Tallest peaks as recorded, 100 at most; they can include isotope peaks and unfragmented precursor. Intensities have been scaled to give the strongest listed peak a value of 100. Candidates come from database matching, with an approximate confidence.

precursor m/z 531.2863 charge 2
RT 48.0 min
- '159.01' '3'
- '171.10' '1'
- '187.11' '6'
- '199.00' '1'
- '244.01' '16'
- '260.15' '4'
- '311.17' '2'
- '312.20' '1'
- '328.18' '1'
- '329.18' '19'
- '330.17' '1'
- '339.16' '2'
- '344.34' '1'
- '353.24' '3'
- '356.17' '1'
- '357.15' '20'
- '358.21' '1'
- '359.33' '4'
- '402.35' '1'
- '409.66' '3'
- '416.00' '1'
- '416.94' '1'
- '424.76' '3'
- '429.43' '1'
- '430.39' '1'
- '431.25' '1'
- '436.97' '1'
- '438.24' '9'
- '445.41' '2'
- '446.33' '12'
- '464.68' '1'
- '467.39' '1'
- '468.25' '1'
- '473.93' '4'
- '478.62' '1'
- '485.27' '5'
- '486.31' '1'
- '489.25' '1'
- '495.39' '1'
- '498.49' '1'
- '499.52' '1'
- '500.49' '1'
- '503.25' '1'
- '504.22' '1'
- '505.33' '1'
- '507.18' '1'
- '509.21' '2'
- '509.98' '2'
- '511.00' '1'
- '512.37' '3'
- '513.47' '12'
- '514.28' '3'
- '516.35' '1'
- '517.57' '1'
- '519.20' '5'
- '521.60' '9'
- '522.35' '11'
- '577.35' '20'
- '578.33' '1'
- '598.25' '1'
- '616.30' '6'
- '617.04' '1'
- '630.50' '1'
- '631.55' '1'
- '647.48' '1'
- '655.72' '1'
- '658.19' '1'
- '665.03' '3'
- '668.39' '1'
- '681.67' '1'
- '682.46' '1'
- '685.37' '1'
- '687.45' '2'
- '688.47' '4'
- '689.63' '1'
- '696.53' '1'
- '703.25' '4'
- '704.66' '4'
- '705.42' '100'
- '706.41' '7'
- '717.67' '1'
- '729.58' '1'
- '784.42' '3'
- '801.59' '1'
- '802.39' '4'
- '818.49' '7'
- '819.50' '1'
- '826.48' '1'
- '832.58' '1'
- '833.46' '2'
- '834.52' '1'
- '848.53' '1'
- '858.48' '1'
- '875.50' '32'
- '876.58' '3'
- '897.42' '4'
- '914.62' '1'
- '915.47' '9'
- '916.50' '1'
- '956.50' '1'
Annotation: 260.15 y2, 359.33 y3, 446.33 y4, 577.35 y5, 705.42 y6, 353.24 y6++, 818.49 y7, 409.66 y7++, 875.50 y8, 438.24 y8++, 473.93 y9++, 187.11 b2, 244.01 b3, 357.15 b4, 485.27 b5, 616.30 b6, 703.25 b7, 802.39 b8, 915.47 b9, 688.47 y6-NH3, 784.42 b8-H2O, 897.42 b9-H2O, 159.01 a2, 329.18 a4, 522.35 parent-H2O++, 358.21 b4 isotope, 486.31 b5 isotope, 578.33 y5 isotope, 689.63 y6-NH3 isotope, 706.41 y6 isotope, 819.50 y7 isotope, 876.58 y8 isotope, 916.50 b9 isotope
Suggested sequence: DAGIQMSVIK (high, 99%)
Formula: C45H80N12O15S
Mass error: -0.6 ppm
Cleavages seen: 9 of 9
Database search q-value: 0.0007
Observed mass: 1060.558 Da

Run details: Proteins were cut into peptides with trypsin. Instrument: LTQ Orbitrap Velos (fragmentation by CID). Expect fragment mass errors of up to 0.5 m/z.